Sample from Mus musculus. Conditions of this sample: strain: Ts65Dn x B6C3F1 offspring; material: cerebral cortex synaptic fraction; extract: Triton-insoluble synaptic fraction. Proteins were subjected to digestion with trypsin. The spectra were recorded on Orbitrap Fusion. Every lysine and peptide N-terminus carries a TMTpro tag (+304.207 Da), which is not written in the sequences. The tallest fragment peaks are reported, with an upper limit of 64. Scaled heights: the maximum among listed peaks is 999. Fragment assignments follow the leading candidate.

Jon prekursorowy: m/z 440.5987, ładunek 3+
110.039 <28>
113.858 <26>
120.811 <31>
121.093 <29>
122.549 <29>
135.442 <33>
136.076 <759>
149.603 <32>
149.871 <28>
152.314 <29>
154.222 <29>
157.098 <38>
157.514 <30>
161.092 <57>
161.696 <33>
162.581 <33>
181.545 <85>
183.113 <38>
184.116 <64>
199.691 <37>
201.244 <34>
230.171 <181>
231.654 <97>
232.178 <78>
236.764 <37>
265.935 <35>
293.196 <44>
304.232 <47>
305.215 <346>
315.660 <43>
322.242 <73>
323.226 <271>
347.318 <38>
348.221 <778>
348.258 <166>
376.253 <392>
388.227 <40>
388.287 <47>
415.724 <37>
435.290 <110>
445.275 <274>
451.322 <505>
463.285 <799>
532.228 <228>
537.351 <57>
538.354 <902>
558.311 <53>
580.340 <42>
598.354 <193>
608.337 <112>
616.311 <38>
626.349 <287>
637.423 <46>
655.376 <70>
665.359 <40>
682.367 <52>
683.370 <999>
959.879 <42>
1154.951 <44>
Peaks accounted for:
- 451.322: y1
- 538.354: y2
- 637.423: y3
- 376.253: b1
- 463.285: b2
- 626.349: b3
- 683.370: b4
- 445.275: b2-H2O
- 608.337: b3-H2O
- 665.359: b4-H2O
- 348.258: a1
- 435.290: a2
- 598.354: a3
- 655.376: a4
- 157.098: int(GV)
- 136.076: Y immonium
- 305.215: intact tag
Putative peptide: ASYGVSK, firm
Molecular formula: C47[13C]14H100N10[15N]4O17
Precursor mass error: +0.1 ppm
Intensity explained: 66%
From protein: Heterogeneous nuclear ribonucleoprotein U (Hnrnpu, Q8VEK3)
Position in protein: 301-307
Taxon: Mus musculus